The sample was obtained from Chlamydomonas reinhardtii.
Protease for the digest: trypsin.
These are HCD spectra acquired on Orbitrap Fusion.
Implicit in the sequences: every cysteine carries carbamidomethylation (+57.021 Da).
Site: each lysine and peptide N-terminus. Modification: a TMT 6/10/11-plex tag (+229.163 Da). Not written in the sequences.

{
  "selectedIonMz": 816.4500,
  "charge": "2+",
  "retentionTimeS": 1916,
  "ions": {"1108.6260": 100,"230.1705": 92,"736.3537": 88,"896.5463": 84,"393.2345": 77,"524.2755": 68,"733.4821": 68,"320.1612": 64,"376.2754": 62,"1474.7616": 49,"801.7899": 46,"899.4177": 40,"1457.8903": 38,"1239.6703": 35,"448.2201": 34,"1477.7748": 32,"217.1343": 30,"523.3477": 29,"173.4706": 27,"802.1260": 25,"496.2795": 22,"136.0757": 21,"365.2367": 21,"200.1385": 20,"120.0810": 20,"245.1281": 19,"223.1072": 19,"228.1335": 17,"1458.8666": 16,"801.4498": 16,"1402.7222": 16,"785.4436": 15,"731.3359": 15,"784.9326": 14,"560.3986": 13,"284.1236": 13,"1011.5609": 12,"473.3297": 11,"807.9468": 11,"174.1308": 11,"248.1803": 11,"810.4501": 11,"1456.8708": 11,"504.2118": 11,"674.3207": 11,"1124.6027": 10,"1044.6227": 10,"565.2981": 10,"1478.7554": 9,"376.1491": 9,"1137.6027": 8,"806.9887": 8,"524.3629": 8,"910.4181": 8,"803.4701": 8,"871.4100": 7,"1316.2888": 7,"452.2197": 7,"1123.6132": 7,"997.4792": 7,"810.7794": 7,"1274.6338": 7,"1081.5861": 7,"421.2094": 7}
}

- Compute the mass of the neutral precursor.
  1630.885 Da, found by subtracting 1.00728 from the m/z and multiplying the difference by 2.

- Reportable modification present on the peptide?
  No, there is none to report.

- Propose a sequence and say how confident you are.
  YMPDYPLFK, very strong, 99%

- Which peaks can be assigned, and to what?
  y7 (1108.63) | tag ion (230.17) | b4 (736.35) | y5 (896.55) | b1 (393.23) | b2 (524.28) | y4 (733.48) | y1 (376.28) | b5 (899.42) | y8 (1239.67) | y2 (523.35) | a2 (496.28) | immonium Y (136.08) | a1 (365.24) | immonium F (120.08) | PDY internal (376.15)

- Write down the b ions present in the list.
  b1, b2, b4 and b5.

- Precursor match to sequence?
  Since the calculated m/z is 816.4490, the error works out to +1.2 ppm.